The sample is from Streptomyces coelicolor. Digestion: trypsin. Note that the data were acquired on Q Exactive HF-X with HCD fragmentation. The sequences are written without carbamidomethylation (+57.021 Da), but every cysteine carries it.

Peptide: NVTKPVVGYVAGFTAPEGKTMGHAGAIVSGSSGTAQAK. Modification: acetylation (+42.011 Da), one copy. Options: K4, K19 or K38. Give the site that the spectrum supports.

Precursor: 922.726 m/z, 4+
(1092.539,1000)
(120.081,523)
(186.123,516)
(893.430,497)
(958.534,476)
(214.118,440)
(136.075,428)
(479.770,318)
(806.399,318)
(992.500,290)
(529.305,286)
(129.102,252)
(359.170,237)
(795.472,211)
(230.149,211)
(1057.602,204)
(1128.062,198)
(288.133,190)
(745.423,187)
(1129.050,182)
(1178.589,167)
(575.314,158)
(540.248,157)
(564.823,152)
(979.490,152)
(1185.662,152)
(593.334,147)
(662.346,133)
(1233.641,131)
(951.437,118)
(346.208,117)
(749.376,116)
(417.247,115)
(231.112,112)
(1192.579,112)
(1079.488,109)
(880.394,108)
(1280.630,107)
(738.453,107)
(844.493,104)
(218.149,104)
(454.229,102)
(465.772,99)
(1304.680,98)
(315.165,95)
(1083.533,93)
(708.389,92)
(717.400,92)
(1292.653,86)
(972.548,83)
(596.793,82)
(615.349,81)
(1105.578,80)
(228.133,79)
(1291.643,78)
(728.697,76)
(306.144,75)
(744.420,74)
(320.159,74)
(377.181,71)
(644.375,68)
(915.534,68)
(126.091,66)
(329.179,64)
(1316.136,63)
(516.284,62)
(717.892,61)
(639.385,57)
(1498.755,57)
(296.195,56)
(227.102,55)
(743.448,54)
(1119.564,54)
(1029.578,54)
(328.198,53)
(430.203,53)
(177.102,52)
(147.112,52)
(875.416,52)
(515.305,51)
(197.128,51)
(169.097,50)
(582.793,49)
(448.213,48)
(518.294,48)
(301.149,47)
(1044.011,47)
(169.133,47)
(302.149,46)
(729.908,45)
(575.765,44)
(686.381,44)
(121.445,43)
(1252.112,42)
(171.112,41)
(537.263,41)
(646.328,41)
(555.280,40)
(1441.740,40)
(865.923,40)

The residue carrying it is K19: NVTKPVVGYVAGFTAPEGK[+42.0106]TMGHAGAIVSGSSGTAQAK. When tested against b_9(2+) at 479.770, b_9 at 958.534 and y_23(2+) at 1092.539, the placement at K19 holds and the placement at K4 does not. The fragment evidence, y_9 at 806.399, y_10 at 893.430 and y_11 at 992.500, agrees with K19 but not with K38.

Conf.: confident, 99%
Assigned peaks: {"120.08": "F immonium", "126.09": "K(ac)-NH3 immonium", "129.10": "y_1-H2O", "136.08": "Y immonium", "147.11": "y_1", "169.10": "internal AP", "169.13": "internal PV-CO", "171.11": "internal VA", "186.12": "a_2", "197.13": "internal PV", "214.12": "b_2", "218.15": "y_2", "227.10": "internal PE", "228.13": "internal GK[+42.0106]", "230.15": "internal TK", "288.13": "internal GFT-H2O", "296.20": "internal PVV", "301.15": "internal TAQ", "306.14": "internal GFT", "315.17": "b_3", "320.16": "internal VGY", "328.20": "y_3-H2O", "329.18": "y_3-NH3", "346.21": "y_3", "377.18": "internal AGFT", "417.25": "y_4", "454.23": "internal PEGK[+42.0106]", "479.77": "b_9(2+)", "516.28": "internal PVVGY", "518.29": "y_5", "529.31": "b_10(2+)", "555.28": "internal PEGK[+42.0106]T", "564.82": "b_11(2+)", "575.31": "y_6", "593.33": "b_12(2+)", "615.35": "internal PVVGYV", "639.39": "b_6", "662.35": "y_7", "708.39": "b_14-H2O(2+)", "717.40": "b_14(2+)", "728.70": "y_23(3+)", "738.45": "b_7", "749.38": "y_8", "795.47": "b_8", "806.40": "y_9", "865.92": "y_19(2+)", "875.42": "y_10-H2O", "893.43": "y_10", "958.53": "b_9", "979.49": "y_21(2+)", "992.50": "y_11", "1044.01": "y_22(2+)", "1057.60": "b_10", "1083.53": "y_23-H2O(2+)", "1092.54": "y_23(2+)", "1105.58": "y_12", "1128.06": "y_24(2+)", "1178.59": "y_25(2+)", "1185.66": "b_12", "1233.64": "y_14", "1252.11": "y_26(2+)", "1280.63": "y_27(2+)", "1304.68": "y_15", "1316.14": "y_28(2+)", "1441.74": "y_16", "1498.76": "y_17"}